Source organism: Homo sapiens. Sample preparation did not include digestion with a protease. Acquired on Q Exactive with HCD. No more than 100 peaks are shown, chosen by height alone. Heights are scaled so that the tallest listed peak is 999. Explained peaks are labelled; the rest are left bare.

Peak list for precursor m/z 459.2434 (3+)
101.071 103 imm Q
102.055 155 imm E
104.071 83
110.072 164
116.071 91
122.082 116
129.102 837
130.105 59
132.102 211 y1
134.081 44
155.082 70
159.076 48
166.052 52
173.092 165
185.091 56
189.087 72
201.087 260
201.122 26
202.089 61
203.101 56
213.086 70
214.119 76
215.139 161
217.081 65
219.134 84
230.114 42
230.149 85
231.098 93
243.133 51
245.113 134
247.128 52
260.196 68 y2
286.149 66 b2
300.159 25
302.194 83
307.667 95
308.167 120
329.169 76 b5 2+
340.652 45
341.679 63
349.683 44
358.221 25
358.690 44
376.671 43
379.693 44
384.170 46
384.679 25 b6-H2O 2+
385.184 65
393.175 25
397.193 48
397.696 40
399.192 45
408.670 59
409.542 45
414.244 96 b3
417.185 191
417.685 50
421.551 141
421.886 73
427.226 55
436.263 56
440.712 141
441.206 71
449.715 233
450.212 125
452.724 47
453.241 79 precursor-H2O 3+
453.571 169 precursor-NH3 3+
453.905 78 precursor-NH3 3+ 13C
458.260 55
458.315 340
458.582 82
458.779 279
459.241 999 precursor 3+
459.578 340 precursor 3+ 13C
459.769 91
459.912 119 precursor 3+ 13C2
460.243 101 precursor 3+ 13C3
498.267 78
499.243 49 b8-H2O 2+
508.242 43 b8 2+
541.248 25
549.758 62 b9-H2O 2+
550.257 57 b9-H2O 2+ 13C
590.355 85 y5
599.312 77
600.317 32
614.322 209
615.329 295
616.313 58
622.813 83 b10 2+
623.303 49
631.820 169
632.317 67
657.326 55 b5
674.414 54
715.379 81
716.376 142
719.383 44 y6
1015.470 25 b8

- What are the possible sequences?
  #1 REKQDETQTKI	confident, 99%